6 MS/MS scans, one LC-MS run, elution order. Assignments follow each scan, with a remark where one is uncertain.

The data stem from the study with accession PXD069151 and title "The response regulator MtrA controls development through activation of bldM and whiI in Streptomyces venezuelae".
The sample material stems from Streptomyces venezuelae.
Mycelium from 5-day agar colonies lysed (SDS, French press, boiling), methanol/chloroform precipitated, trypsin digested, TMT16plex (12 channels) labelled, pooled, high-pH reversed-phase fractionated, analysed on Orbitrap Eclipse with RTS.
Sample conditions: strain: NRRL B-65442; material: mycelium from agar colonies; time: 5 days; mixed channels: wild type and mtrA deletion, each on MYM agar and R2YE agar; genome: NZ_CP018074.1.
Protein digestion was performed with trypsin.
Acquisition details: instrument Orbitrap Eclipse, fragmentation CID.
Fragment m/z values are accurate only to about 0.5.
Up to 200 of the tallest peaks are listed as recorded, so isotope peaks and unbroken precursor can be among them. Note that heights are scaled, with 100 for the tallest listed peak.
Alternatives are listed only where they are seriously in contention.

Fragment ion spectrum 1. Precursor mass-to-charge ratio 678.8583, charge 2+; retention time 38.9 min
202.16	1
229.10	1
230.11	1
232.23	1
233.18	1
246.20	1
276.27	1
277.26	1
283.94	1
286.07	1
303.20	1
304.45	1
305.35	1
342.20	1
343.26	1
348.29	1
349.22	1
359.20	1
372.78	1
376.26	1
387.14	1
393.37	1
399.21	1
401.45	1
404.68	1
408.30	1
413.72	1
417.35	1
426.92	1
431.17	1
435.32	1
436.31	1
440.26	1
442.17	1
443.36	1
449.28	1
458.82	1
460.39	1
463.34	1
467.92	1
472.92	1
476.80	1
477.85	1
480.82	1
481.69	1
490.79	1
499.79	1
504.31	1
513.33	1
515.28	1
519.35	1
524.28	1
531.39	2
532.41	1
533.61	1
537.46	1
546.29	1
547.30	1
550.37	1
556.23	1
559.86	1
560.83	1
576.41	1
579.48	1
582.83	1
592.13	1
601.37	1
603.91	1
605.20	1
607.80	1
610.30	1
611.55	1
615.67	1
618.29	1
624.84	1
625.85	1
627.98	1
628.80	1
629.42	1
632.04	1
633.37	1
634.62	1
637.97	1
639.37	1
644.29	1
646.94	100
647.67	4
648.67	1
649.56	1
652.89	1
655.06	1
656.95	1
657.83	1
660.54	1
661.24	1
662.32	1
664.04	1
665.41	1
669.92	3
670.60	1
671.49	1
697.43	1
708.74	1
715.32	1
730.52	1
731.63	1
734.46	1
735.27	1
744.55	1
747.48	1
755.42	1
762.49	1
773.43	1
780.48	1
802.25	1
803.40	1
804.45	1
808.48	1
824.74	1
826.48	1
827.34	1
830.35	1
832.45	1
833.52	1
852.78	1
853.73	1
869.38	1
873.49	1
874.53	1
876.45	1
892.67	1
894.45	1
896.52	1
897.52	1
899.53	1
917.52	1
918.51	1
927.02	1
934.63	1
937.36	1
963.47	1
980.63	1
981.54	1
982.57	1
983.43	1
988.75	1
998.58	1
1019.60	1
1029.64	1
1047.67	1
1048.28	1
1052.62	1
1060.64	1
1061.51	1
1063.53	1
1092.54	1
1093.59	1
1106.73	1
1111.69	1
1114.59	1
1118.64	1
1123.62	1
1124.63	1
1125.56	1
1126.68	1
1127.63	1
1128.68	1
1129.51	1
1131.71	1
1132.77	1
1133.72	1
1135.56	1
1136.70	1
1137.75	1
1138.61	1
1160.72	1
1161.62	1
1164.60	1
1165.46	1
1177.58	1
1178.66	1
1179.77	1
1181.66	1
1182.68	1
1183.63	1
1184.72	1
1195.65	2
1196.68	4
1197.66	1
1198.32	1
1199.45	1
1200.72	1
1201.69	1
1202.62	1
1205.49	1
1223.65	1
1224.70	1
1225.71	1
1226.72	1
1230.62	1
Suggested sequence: [TMTpro]-ASM[Oxidation]SEATLAR (0.60); or something unlisted (0.40)
Peak identities: 669.92 precursor-H2O++

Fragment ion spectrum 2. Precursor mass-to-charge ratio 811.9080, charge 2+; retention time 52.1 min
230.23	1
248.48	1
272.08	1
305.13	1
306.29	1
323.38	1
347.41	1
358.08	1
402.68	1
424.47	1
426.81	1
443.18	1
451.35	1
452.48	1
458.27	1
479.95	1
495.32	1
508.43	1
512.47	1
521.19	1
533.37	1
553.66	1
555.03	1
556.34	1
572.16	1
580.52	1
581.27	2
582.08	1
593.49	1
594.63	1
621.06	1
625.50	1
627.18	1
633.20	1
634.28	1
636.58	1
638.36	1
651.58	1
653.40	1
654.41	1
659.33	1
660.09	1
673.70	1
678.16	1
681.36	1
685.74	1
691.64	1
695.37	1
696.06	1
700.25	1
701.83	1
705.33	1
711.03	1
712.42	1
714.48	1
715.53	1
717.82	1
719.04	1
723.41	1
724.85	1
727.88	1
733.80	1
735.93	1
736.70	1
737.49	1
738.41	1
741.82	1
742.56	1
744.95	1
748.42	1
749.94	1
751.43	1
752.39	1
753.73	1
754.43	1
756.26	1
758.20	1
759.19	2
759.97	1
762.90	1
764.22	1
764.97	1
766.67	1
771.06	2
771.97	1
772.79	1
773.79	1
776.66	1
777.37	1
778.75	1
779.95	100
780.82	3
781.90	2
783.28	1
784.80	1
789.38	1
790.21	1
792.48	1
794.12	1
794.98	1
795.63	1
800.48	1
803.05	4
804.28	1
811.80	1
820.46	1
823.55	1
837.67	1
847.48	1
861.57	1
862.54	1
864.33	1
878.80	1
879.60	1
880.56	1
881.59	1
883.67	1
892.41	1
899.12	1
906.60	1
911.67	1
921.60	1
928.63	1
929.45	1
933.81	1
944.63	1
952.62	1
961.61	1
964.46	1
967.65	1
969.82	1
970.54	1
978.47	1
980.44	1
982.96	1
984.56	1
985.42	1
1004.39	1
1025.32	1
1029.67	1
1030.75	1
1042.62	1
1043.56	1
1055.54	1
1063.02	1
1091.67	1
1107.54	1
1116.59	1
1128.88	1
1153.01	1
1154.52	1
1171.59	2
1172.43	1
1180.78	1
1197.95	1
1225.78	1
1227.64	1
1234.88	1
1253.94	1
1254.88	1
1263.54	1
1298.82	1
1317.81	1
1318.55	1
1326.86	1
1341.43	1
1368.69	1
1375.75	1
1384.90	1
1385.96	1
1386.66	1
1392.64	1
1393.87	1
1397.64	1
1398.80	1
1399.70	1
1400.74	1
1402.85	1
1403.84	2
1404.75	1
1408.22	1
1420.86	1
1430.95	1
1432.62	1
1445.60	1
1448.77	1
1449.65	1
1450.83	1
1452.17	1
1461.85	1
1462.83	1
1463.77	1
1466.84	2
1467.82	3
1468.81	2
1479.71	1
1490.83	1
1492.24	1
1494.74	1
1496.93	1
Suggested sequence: [TMTpro]-FEGGQM[Oxidation]PLHMR (0.90)
Peak identities: 803.05 precursor-H2O++

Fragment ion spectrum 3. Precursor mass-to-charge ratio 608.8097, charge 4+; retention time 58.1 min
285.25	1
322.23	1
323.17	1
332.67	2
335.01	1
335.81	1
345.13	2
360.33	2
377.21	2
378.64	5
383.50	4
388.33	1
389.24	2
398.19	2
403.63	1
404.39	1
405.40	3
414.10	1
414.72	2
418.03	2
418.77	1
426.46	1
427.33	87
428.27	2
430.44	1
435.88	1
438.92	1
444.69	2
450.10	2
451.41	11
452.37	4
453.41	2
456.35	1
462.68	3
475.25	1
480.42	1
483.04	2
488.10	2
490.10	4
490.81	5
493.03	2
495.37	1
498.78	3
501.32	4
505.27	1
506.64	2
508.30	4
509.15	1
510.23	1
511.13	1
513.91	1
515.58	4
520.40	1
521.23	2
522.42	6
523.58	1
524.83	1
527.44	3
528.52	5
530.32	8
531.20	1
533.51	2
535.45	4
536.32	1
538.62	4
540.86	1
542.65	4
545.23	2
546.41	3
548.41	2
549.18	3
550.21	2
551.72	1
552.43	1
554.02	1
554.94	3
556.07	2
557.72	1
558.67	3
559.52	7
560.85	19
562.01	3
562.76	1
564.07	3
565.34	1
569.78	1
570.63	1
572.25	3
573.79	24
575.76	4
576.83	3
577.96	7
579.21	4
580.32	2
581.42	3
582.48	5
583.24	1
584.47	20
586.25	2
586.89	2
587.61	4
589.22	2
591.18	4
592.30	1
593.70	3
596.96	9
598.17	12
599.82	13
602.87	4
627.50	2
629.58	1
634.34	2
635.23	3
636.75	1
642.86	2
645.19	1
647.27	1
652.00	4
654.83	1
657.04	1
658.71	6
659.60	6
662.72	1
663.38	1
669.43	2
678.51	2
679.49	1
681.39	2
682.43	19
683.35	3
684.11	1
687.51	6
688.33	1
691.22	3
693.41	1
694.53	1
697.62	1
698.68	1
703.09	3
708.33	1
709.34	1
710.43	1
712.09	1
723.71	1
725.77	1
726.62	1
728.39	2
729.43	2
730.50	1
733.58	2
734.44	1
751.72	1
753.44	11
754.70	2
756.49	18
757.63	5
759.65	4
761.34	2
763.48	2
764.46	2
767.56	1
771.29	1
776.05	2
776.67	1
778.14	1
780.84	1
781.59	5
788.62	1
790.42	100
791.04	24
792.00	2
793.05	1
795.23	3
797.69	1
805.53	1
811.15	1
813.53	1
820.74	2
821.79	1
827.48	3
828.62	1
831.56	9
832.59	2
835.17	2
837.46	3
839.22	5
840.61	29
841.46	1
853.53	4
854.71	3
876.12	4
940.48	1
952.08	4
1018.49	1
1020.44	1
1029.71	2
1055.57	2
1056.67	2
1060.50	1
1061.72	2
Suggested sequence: [TMTpro]-FTEAPDRLESEPPEFHAR (0.99)
Peak identities: 427.33 y7++, 530.32 y4+, 531.20 y4+ 13C, 560.85 y14+++, 584.47 y15+++, 599.82 y10++, 682.43 b3+ or b9++, 753.44 b4+, 756.49 y6+, 757.63 y6+ 13C, 790.42 b11++, 831.56 y14-H2O++, 840.61 y14++, 853.53 y7+, 854.71 y7+ 13C

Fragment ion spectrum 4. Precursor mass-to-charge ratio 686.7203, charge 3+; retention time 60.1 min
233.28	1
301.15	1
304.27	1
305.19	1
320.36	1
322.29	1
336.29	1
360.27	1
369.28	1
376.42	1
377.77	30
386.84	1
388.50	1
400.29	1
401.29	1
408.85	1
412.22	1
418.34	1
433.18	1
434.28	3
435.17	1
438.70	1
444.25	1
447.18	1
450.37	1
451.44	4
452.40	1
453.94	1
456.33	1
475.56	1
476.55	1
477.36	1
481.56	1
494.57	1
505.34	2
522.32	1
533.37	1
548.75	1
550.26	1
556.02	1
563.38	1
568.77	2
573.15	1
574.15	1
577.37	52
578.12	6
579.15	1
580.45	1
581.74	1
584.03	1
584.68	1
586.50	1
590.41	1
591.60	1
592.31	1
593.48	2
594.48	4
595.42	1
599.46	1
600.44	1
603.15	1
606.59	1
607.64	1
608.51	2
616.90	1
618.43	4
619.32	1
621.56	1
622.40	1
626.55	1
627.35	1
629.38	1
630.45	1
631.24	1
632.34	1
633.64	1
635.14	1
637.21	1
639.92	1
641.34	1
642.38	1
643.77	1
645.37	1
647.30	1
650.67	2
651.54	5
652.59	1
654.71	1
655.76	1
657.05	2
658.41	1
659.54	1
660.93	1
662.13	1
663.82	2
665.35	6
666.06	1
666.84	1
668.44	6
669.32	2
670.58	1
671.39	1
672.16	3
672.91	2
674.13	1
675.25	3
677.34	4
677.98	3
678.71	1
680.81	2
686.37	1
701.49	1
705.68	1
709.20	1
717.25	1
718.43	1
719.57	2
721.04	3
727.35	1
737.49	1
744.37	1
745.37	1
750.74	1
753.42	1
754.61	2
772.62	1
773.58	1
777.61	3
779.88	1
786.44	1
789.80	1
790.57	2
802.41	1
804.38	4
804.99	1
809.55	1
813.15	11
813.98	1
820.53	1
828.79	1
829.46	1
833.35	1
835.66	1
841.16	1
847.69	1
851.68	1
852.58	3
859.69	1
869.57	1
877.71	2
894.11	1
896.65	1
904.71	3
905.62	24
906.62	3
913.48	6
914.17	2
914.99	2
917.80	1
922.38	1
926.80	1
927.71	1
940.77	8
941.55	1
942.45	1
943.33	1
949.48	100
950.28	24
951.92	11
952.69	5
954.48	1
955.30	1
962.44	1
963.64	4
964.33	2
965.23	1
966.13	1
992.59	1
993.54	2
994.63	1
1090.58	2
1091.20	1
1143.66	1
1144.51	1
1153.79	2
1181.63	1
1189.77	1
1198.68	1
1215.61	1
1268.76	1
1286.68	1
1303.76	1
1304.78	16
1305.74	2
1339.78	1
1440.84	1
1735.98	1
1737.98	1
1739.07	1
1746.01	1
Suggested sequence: [TMTpro]-EALTADGQVDFRK[TMTpro] (0.99)
Peak identities: 377.77 y3++, 434.28 b1+, 435.17 b1+ 13C, 451.44 y1+, 452.40 y1+ 13C, 577.37 y7++, 618.43 b3+, 619.32 b3+ 13C, 680.81 precursor-H2O+++, 721.04 y10++, 777.61 y11++, 813.15 y12++, 852.58 y4-NH3+, 905.62 b6+, 906.62 b6+ 13C, 1153.79 y7+, 1304.78 b10+, 1305.74 b10+ 13C

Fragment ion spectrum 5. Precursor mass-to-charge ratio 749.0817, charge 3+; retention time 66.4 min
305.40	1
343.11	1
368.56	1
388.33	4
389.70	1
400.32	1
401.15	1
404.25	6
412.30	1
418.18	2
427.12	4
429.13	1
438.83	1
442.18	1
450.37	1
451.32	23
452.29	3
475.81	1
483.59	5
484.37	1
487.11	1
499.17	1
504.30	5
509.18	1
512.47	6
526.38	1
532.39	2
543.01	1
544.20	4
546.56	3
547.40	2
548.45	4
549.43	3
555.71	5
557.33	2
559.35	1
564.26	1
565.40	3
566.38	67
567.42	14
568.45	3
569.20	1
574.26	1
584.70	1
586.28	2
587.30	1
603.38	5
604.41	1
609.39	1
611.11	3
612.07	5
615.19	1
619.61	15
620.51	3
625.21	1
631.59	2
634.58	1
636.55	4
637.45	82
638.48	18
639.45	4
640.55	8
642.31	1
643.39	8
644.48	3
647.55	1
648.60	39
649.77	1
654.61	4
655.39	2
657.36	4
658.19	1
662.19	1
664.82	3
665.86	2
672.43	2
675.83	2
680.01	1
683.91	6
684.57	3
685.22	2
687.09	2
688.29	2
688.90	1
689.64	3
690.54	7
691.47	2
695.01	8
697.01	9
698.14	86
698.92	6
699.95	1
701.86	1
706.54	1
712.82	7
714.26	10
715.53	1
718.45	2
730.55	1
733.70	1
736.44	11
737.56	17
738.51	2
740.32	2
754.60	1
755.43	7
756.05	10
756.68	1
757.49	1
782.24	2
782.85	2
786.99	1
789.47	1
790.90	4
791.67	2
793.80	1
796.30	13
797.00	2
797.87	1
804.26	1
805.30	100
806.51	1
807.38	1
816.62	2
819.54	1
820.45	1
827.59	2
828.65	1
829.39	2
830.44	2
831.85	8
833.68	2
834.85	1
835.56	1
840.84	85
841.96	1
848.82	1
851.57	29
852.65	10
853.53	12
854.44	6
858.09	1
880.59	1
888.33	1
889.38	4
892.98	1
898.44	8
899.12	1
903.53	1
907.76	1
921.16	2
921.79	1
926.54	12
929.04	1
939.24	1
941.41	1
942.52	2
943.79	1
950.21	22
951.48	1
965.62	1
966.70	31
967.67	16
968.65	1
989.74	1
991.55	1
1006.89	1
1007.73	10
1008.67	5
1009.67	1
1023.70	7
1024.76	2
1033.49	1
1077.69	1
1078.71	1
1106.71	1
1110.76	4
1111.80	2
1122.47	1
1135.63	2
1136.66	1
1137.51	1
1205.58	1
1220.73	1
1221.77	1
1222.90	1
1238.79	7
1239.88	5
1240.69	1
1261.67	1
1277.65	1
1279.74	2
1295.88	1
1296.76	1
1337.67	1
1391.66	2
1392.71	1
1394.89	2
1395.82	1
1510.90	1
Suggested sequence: [TMTpro]-VQASYIGSQGVDVADK[TMTpro] (0.99)
Peak identities: 404.25 b1+, 451.32 y1+, 452.29 y1+ 13C, 532.39 b2+, 548.45 y2-H2O+, 566.38 y2+, 567.42 y2+ 13C, 612.07 y9++, 619.61 y3-H2O+ or b9++, 637.45 y3+, 638.48 y3+ 13C, 640.55 y10++, 648.60 b10++, 690.54 b4+, 691.47 b4+ 13C, 697.01 y11++, 698.14 b11++, 736.44 y4+, 755.43 b12++, 796.30 b13-H2O++, 805.30 b13++, 840.84 b14++, 851.57 y5+, 852.65 y5+ 13C, 853.53 b5+, 854.44 b5+ 13C, 898.44 b15++, 966.70 b6+, 967.67 b6+ 13C, 1007.73 y7+, 1008.67 y7+ 13C, 1023.70 b7+, 1024.76 b7+ 13C, 1110.76 b8+, 1111.80 b8+ 13C, 1238.79 b9+, 1239.88 b9+ 13C

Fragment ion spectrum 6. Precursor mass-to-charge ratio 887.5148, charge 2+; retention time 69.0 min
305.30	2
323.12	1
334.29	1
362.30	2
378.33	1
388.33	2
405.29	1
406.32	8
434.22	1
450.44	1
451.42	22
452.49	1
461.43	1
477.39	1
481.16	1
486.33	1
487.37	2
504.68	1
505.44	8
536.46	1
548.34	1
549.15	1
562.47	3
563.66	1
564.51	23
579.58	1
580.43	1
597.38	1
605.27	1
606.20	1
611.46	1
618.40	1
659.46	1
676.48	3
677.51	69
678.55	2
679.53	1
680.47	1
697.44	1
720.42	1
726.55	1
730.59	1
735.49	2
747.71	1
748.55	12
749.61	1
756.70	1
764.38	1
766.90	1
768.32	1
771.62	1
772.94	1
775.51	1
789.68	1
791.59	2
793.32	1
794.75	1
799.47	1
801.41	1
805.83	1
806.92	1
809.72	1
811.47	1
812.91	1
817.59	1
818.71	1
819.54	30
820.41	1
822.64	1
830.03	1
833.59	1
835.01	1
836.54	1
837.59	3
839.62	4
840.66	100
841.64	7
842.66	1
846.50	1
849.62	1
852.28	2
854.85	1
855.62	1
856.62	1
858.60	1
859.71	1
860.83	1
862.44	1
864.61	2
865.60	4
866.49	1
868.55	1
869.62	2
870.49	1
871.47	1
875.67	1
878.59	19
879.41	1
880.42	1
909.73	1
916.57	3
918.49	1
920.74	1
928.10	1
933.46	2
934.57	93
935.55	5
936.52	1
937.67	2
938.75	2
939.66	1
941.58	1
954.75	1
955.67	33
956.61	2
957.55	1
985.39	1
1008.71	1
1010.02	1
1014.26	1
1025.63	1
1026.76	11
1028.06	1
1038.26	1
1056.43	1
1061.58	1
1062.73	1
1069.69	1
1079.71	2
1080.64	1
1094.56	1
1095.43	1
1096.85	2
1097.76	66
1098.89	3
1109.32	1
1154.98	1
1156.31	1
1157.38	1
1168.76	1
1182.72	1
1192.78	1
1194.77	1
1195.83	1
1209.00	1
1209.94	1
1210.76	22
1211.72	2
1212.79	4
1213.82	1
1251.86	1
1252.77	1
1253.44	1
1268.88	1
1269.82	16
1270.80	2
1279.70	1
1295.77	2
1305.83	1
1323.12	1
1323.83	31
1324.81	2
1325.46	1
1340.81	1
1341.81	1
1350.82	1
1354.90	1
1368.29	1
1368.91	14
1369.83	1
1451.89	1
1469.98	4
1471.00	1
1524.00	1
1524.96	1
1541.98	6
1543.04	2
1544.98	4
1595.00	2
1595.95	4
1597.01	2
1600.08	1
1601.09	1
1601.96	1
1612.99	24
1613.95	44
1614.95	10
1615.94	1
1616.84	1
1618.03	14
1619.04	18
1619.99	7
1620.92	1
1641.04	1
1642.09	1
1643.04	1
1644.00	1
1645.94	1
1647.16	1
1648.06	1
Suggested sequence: [TMTpro]-TVGDAADYILK[TMTpro] (0.99)
Peak identities: 406.32 b1+, 451.42 y1+, 452.49 y1+ 13C, 505.44 b2+, 562.47 b3+, 563.66 b3+ 13C, 564.51 y2+, 677.51 b4+ or y3+, 748.55 b5+, 749.61 b5+ 13C, 819.54 b6+, 820.41 b6+ 13C, 840.66 y4+, 841.64 y4+ 13C, 878.59 precursor-H2O++, 916.57 b7-H2O+, 934.57 b7+, 935.55 b7+ 13C, 955.67 y5+, 956.61 y5+ 13C, 1026.76 y6+, 1097.76 y7+, 1098.89 y7+ 13C, 1210.76 b9+, 1211.72 b9+ 13C, 1212.79 y8+, 1213.82 y8+ 13C, 1269.82 y9+, 1270.80 y9+ 13C, 1323.83 b10+, 1324.81 b10+ 13C, 1368.91 y10+, 1369.83 y10+ 13C